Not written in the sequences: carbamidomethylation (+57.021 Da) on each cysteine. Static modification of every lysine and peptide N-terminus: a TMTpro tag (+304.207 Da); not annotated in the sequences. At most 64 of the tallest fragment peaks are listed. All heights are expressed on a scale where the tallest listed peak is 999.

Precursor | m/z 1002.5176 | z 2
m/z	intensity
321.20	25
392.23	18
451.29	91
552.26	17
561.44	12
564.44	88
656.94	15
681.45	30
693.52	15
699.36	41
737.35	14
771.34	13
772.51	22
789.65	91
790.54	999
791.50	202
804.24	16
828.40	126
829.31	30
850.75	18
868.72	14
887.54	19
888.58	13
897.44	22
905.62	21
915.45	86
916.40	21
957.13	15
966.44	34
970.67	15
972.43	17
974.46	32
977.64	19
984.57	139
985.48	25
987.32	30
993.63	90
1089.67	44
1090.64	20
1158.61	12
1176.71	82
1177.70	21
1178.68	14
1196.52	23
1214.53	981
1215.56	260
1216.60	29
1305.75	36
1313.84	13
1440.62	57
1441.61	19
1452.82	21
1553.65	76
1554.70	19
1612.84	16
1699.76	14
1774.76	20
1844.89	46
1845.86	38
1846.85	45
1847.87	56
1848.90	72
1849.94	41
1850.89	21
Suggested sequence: SCFESSPDPELK (99%)
Monoisotopic mass: 2003.0167 Da; Error: +2.0 ppm; Matched intensity: 82%; Protein: Serine/arginine repetitive matrix protein 2 (SRRM2, Q9UQ35); Residues: 871-882; Order taken from the database: S6-P7
Ion assignments:
b(1) 392.23
y(1) 451.29
b(2) 552.26
y(2) 564.44
b(3)-H2O 681.45
y(3) 693.52
b(3) 699.36
y(4)-H2O 772.51
y(4) 790.54
y(4) isotope 791.50
b(4) 828.40
b(4) isotope 829.31
b(5)-H2O 897.44
y(5) 905.62
b(5) 915.45
b(5) isotope 916.40
a(6) 974.46
y(6)-H2O 984.57
prec-H2O++ 993.63
y(7) 1089.67
y(7) isotope 1090.64
y(8)-H2O 1158.61
y(8) 1176.71
y(8) isotope 1177.70
b(8)-H2O 1196.52
b(8) 1214.53
b(8) isotope 1215.56
y(9) 1305.75
b(10) 1440.62
b(10) isotope 1441.61
y(10) 1452.82
b(11) 1553.65
b(11) isotope 1554.70

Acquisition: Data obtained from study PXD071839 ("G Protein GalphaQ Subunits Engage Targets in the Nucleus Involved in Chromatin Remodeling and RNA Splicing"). Species: Homo sapiens. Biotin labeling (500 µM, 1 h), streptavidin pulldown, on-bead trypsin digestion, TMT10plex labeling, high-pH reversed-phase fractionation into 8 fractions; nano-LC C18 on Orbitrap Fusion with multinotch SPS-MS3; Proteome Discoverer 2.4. Sample conditions: strain: HEK293A; material: cells; extract: streptavidin pulldown of biotinylated proteins; multiplexed conditions: Galphaq(Q209L)-TurboID, Galphaq(wild type)-TurboID, TurboID-CaaX control. Protein digestion was performed with trypsin. Instrument: Orbitrap Fusion, CID. Fragments were measured at unit resolution, so match them within 0.5 m/z.